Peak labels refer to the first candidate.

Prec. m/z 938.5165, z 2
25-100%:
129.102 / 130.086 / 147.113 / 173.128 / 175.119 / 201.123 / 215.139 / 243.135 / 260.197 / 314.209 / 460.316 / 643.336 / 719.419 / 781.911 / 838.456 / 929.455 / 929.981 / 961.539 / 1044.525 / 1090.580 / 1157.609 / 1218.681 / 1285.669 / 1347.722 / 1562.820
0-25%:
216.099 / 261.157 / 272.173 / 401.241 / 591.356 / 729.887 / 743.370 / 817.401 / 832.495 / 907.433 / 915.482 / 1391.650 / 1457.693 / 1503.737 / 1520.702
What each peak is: 129.102: y1-18; 130.086: y1-17; 147.113: y1; 173.128: a2; 201.123: b2; 215.139: int(EL-28); 216.099: int(SQ); 243.135: int(EL); 260.197: y2; 314.209: b3; 401.241: b4; 460.316: y4; 591.356: y5; 643.336: b11^2+; 719.419: y6; 729.887: y12-17^2+; 743.370: b13-18^2+; 781.911: y13^2+; 832.495: y7; 838.456: y14^2+; 915.482: b8; 961.539: y8; 1044.525: b9; 1090.580: y9; 1157.609: b10; 1218.681: y10; 1285.669: b11; 1347.722: y11; 1503.737: b13; 1562.820: y13
Peptide candidates:
1. SLLSQEKEELQMSLLK | 99%
Modified residues: none; Molecular formula: C81H142N20O28S; Theoretical neutral mass: 1875.0023 Da; Backbone bonds with an ion: 14 of 15; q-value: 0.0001; From protein: Thyroid receptor-interacting protein 11 (TRIP11, Q15643); Taxon: Homo sapiens; Order not fixed by the main ion series: S1-L2

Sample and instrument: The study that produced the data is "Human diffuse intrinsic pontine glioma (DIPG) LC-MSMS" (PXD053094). Sample organism: Homo sapiens. Recorded for this sample: material: anti-Flag immunoprecipitate from whole-cell lysate; extract: Flag affinity pull-down, SDS-PAGE gel bands. Protein cleavage by trypsin. The measurements used Q Exactive HF as the mass spectrometer and HCD for fragmentation.